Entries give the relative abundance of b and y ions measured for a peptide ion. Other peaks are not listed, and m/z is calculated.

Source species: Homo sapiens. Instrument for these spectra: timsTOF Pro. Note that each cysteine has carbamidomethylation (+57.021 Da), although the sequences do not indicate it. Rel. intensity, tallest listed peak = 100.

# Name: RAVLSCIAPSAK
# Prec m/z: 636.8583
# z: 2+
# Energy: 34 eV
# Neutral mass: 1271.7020
m/z (Th),Abund,Annotation
218.150,54,y2
402.235,100,y4
440.298,94,b4
473.272,29,y5
527.330,12,b5
586.356,77,y6
687.361,80,b6
800.445,26,b7
833.419,67,y8
871.482,56,b8
1055.567,12,b10
1126.604,12,b11
//

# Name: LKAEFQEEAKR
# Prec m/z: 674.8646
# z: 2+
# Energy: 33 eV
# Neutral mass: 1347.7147
m/z (Th),Abund,Annotation
313.223,100,b3
374.251,25,y3
442.266,53,b4
503.294,37,y4
589.334,76,b5
632.336,86,y5
760.395,34,y6
846.436,37,b7
907.463,90,y7
975.478,44,b8
1036.506,88,y8
1107.543,19,y9
//

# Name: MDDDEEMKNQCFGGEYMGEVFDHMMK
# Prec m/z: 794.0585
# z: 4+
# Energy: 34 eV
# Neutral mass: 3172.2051
m/z (Th),Abund,Annotation
247.075,44,b2
362.102,96,b3
409.194,40,y3
454.212,74,y7++
477.129,43,b4
546.253,100,y4
547.244,45,y9++
606.171,38,b5
618.729,43,b10++
661.280,43,y5
694.296,65,y11++
735.214,45,b6
772.279,25,b12++
787.328,26,y13++
808.348,54,y6
815.839,12,y14++
893.821,25,b15++
907.416,55,y7
969.388,12,y16++
1036.459,45,y8
1093.480,25,y9
1224.521,30,y10
//

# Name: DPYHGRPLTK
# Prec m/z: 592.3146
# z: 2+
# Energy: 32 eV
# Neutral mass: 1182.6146
m/z (Th),Abund,Annotation
248.160,73,y2
458.297,62,y4
513.209,45,b4
570.231,36,b5
614.398,67,y5
671.420,100,y6
726.332,52,b6
808.479,79,y7
936.469,56,b8
971.542,52,y8
1037.516,61,b9
//

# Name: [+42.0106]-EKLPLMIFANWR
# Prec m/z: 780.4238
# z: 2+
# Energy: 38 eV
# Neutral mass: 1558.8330
m/z (Th),Abund,Annotation
300.155,100,b2
413.239,26,b3
510.292,25,b4
546.278,50,y4
623.376,13,b5
937.471,17,y7
1050.555,26,y8
1085.606,17,b9
1147.608,32,y9
1260.692,12,y10
//

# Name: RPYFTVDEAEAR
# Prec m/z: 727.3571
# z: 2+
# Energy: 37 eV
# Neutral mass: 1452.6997
m/z (Th),Abund,Annotation
246.156,100,y2
254.161,50,b2
417.224,24,b3
446.236,62,y4
564.293,65,b4
575.278,78,y5
665.341,23,b5
690.305,58,y6
764.409,25,b6
789.374,23,y7
879.436,73,b7
890.421,50,y8
1008.479,23,b8
1200.553,49,y10
1208.558,31,b10
1279.595,21,b11
1297.606,58,y11
//

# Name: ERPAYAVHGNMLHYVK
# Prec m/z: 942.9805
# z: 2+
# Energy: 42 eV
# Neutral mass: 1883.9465
m/z (Th),Abund,Annotation
246.181,40,y2
286.151,26,b2
409.245,48,y3
454.241,55,b4
546.303,70,y4
787.410,100,b7
790.428,36,y6
961.492,98,y8
981.490,46,b9
1226.573,10,b11
1268.657,50,y11
1476.716,11,b13
//

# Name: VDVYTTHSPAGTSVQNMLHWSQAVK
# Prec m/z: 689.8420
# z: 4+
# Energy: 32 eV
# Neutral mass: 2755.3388
m/z (Th),Abund,Annotation
215.103,33,b2
246.181,74,y2
314.171,39,b3
317.218,27,y3
428.227,82,y7++
445.277,62,y4
477.234,73,b4
532.309,10,y5
607.311,21,y10++
615.293,11,b12++
671.340,46,y11++
708.344,11,b14++
718.388,22,y6
720.874,100,y12++
764.390,38,y13++
772.373,20,b15++
816.389,62,b7
843.425,46,y15++
855.447,21,y7
927.470,48,y17++
968.531,40,y8
970.986,52,y18++
1000.473,13,b9
1039.516,63,y19++
1099.572,23,y9
1128.532,22,b11
1140.563,25,y21++
1220.571,38,b22++
1222.095,22,y22++
//

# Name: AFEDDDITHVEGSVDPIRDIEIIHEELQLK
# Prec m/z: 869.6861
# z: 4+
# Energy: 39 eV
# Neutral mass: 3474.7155
m/z (Th),Abund,Annotation
219.113,100,b2
348.155,25,b3
388.255,69,y3
448.745,78,y7++
463.182,25,b4
501.340,10,y4
505.287,38,y8++
561.830,37,y9++
578.209,12,b5
630.382,10,y5
682.893,50,y11++
693.236,32,b6
759.425,10,y6
806.320,24,b7
896.484,23,y7
923.525,31,y15++
1030.573,68,y17++
1102.600,19,y19++
1122.652,48,y9
1234.085,10,b22++
1290.627,33,b23++
1335.708,11,y23++
1630.687,43,b15
//

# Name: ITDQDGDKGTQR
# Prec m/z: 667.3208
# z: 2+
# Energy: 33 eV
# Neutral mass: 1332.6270
m/z (Th),Abund,Annotation
215.139,11,b2
461.247,60,y4
573.251,60,b5
589.342,88,y5
704.369,52,y6
761.390,52,y7
876.417,12,y8
1004.476,100,y9
1031.464,41,b10
1119.503,11,y10
//

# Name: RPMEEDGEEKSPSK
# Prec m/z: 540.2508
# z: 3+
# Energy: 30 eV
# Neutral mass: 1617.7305
m/z (Th),Abund,Annotation
234.145,21,y2
254.161,29,b2
273.666,35,y5++
322.147,31,b5++
331.198,25,y3
338.187,23,y6++
379.661,35,b6++
385.202,66,b3
418.230,100,y4
431.219,75,y8++
488.733,47,y9++
514.244,74,b4
546.325,50,y5
553.254,26,y10++
601.261,20,b10++
617.775,26,y11++
643.287,63,b5
644.777,27,b11++
675.367,47,y6
683.296,34,y12++
693.304,22,b12++
736.820,26,b13++
758.314,51,b6
804.410,36,y7
815.335,53,b7
861.431,26,y8
944.378,62,b8
976.458,11,y9
1073.420,33,b9
1105.501,22,y10
1201.515,29,b10
1234.543,10,y11
1365.584,19,y12
//

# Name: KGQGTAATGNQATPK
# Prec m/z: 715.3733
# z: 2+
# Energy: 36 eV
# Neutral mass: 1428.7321
m/z (Th),Abund,Annotation
244.166,28,y2
345.213,21,y3
416.250,9,y4
472.251,28,b5
543.289,10,b6
614.326,16,b7
715.373,100,y7
772.395,4,b9
816.421,9,y8
887.458,5,y9
1059.543,39,y11
1186.581,19,b13
1301.644,26,y14
//

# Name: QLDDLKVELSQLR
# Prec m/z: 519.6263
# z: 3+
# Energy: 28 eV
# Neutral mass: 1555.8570
m/z (Th),Abund,Annotation
288.203,9,y2
357.195,3,b6++
416.262,76,y3
472.204,7,b4
486.795,18,y8++
503.294,100,y4
543.338,30,y9++
571.309,23,b10++
585.288,3,b5
600.851,20,y10++
616.378,40,y5
658.364,42,y11++
714.906,3,y12++
745.420,83,y6
844.489,64,y7
972.584,8,y8
//